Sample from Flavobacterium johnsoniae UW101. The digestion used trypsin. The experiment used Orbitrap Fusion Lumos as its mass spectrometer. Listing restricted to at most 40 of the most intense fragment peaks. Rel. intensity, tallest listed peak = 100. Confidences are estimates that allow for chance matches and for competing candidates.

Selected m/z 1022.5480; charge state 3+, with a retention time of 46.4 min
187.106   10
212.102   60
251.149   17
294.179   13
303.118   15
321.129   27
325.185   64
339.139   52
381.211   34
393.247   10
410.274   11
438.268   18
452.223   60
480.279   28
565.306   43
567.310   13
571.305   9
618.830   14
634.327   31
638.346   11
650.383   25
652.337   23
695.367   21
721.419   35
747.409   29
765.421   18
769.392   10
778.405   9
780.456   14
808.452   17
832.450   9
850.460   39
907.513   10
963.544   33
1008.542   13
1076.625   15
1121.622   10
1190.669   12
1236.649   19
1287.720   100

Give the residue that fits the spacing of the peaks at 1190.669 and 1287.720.
They sit 97.051 apart, and that matches proline (P) (residue mass 97.053).

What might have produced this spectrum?
NSHLLSIKDLDVSDQIPNLIEAGIVSFK, probability 0.99

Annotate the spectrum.
- int(VS), 187.106
- int(PN), 212.102
- int(HL), 251.149
- y2, 294.179
- b3-H2O, 321.129
- int(IPN), 325.185
- b3, 339.139
- y3, 381.211
- int(IPNL), 438.268
- b4, 452.223
- y4, 480.279
- b5, 565.306
- int(PNLIE), 567.310
- b11++, 618.830
- b6-H2O, 634.327
- int(PNLIEA), 638.346
- y6, 650.383
- b6, 652.337
- y7, 721.419
- b7-H2O, 747.409
- b7, 765.421
- b14++, 769.392
- y8-H2O, 832.450
- y8, 850.460
- y9, 963.544
- b9, 1008.542
- y10, 1076.625
- b10, 1121.622
- y11, 1190.669
- b11, 1236.649
- y12, 1287.720

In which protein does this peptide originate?
Peptidase family U32 (Fjoh_1744, A5FJ37), residues 210 to 237.

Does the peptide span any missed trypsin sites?
1, C-terminal to K8.

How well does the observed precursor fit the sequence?
Expected m/z 1022.5554; deviation -7.3 ppm.

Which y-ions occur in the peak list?
y2, y3, y4, y6, y7, y8, y9, y10, y11 and y12.